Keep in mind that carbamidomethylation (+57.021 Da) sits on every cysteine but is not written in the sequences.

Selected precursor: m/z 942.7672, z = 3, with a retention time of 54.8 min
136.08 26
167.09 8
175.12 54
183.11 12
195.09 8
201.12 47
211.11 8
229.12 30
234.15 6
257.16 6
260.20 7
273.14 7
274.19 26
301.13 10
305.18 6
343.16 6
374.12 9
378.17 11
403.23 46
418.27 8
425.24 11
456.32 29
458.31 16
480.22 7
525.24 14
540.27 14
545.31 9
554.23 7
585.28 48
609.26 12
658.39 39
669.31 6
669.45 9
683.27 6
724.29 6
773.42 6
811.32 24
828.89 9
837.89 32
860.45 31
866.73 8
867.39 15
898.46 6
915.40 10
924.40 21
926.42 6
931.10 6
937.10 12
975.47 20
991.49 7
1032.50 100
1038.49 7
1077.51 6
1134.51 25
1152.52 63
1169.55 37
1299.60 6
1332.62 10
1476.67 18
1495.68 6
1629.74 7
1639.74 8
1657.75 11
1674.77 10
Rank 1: [Carbamyl]-EVISDEHGIDPTGTYHGDSDLQLER
Probability correct: 90%
Explained intensity: 56%
Precursor neutral mass: 2825.280 Da
Order taken from the database: E1-T14, Q22-E24
Fragment matches:
mz,ion
136.08,imm Y
167.09,HG-28 internal
175.12,y1
183.11,IS-18 internal
195.09,HG internal
201.12,IS internal
229.12,ID internal
273.14,YH-28 internal
301.13,YH internal
545.31,y4
585.28,y10^2+
658.39,y5
773.42,y6
860.45,y7
937.10,p-17^3+
975.47,y8
1032.50,y9
1152.52,y10-17
1169.55,y10
1332.62,y11
1476.67,b14-18
1629.74,a15
1657.75,b15

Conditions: The sample was sourced from Homo sapiens. Sample details: clinical group: histologically normal; time: fetal; material: brain; extract: basic reversed-phase peptide fractionation; method: basic reversed-phase fractionation, LTQ Orbitrap Elite; fraction: 09. Fragmented using HCD.